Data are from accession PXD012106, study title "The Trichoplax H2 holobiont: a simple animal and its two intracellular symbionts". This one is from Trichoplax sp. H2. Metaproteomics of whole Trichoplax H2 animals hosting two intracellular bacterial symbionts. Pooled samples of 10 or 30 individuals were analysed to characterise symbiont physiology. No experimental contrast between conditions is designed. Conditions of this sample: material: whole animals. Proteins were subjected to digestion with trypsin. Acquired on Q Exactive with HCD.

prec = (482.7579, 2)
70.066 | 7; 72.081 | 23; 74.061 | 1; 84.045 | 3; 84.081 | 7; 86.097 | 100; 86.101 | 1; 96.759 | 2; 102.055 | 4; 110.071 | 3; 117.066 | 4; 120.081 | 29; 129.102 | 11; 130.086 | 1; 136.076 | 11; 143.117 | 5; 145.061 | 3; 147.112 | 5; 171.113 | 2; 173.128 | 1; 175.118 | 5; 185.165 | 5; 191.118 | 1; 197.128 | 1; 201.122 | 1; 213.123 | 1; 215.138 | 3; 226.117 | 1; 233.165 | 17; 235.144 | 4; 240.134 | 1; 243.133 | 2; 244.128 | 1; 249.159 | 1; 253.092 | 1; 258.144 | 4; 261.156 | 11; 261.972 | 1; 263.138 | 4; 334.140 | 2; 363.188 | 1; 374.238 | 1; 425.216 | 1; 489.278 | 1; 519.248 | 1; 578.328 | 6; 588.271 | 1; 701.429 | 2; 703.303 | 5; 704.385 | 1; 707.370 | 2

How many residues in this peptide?
9 residues long.

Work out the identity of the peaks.
84.045 → Imm-E-H2O
84.081 → Imm-K-NH3
86.097 → Imm-L/I
102.055 → Imm-E
117.066 → a2
120.081 → Imm-F
129.102 → y1-H2O
130.086 → y1-NH3
143.117 → GL-CO internal
145.061 → b2
147.112 → y1
171.113 → GL internal
215.138 → LE-CO internal
240.134 → b3-H2O
243.133 → LE internal
244.128 → y2-NH3
258.144 → b3
261.156 → y2
334.140 → EGF internal
374.238 → y3
578.328 → y5
707.370 → y6

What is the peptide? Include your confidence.
SGLEGFINK [99%]

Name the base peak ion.
The ion at m/z 86.097 is Imm-L/I, corresponding to the immonium ion of leucine or isoleucine.

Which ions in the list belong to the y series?
y1, y2, y3, y5 and y6.

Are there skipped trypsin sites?
Zero.

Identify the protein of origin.
Sorting nexin-3 (TRIADDRAFT_38343, B3S9L6, Trichoplax adhaerens), residues 124 to 132.